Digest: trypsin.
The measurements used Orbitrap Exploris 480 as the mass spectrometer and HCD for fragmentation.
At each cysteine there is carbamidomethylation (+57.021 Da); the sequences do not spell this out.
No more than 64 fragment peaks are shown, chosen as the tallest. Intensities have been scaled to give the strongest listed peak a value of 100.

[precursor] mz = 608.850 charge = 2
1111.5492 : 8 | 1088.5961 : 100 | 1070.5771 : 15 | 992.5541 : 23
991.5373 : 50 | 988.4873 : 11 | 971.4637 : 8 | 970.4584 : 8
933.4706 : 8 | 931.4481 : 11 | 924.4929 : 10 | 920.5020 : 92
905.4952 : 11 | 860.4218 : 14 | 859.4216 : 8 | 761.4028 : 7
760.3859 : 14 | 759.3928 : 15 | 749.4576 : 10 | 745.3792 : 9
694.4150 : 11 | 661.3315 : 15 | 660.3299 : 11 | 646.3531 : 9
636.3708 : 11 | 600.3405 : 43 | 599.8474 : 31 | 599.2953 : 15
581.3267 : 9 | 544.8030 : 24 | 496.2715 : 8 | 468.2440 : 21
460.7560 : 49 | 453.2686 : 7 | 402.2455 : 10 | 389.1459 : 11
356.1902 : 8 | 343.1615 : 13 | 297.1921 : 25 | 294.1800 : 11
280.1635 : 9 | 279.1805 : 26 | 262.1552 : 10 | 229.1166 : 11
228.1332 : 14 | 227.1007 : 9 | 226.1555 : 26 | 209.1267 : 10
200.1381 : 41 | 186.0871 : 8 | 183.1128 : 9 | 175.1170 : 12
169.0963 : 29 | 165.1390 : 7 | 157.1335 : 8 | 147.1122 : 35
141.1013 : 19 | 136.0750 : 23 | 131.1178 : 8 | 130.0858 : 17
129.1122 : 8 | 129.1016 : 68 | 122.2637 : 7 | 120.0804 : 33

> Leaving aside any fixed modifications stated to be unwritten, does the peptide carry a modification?
None to report.

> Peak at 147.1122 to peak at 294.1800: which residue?
Observed 147.0678, residue mass 147.0684, matched to phenylalanine (F).

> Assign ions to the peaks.
y1	147.1122
y2	294.1800
y4	468.2440
y5	581.3267
y6	694.4150
y8	920.5020
y8^2+	460.7560
y9	991.5373
y9^2+	496.2715
y10	1088.5961
y10^2+	544.8030
b2	226.1555
b3	297.1921
b6	636.3708
b7	749.4576
b10	1070.5771
y1-18	129.1016
y1-17	130.0858
b2-17	209.1267
b3-18	279.1805
b3-17	280.1635
b9-18	905.4952
precursor-18^2+	599.8474
precursor-17^2+	600.3405
PA-28 internal	141.1013
PA internal	169.0963
PE internal	227.1007
PELI internal	453.2686
imm F	120.0804

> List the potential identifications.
{"KPAPELISSFK": "99%"}

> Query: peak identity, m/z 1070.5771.
m/z 1070.5771 = b10; the first 10 residues (KPAPELISSF), charge 1+.